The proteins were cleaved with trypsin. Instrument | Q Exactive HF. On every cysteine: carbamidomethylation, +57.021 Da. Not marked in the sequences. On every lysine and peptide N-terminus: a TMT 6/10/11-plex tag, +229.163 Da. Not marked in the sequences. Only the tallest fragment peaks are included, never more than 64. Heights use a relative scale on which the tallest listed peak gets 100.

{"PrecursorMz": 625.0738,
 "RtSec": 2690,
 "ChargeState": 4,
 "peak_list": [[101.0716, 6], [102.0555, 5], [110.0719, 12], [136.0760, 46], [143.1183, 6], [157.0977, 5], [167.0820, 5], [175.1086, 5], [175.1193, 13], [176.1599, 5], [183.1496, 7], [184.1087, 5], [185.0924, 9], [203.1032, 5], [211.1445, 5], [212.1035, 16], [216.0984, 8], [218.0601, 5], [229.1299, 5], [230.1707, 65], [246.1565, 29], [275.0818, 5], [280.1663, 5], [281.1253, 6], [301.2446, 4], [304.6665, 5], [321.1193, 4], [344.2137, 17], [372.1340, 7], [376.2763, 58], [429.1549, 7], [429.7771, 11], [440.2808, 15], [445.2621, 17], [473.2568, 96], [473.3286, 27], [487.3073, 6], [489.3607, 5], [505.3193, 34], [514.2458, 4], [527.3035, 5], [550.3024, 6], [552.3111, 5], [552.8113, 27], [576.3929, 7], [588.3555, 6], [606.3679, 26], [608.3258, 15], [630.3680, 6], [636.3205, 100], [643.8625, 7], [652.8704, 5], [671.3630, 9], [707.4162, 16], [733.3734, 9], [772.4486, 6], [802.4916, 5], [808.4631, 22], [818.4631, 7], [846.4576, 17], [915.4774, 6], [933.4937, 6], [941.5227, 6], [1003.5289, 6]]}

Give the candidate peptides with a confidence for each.
NEYPLSQSPNCGITTTEK (99%)

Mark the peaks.
101.0716	imm(Q)
102.0555	imm(E)
136.0760	imm(Y)
157.0977	internal SP-CO
167.0820	internal SP-H2O
175.1086	internal TT-CO
183.1496	internal PL-CO
184.1087	internal PN-CO
185.0924	internal SP
203.1032	internal TT
211.1445	internal PL
212.1035	internal PN
216.0984	internal SQ
218.0601	internal CG
230.1707	whole tag
275.0818	internal NC
344.2137	b1
372.1340	internal PNC
376.2763	y1
429.1549	internal PNCG
445.2621	a2
473.2568	b2
487.3073	y2-H2O
505.3193	y2
588.3555	y3-H2O
606.3679	y3
608.3258	a3
636.3205	b3
707.4162	y4
733.3734	b4
808.4631	y5
818.4631	a5
846.4576	b5
915.4774	b6-H2O
933.4937	b6

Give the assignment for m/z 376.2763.
Identity of m/z 376.2763: y1 - the last residue (K), charge 1+.

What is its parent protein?
Titin (Ttn, A2ASS6), residues 7851 to 7868.

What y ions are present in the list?
y1, y2, y3, y4 and y5.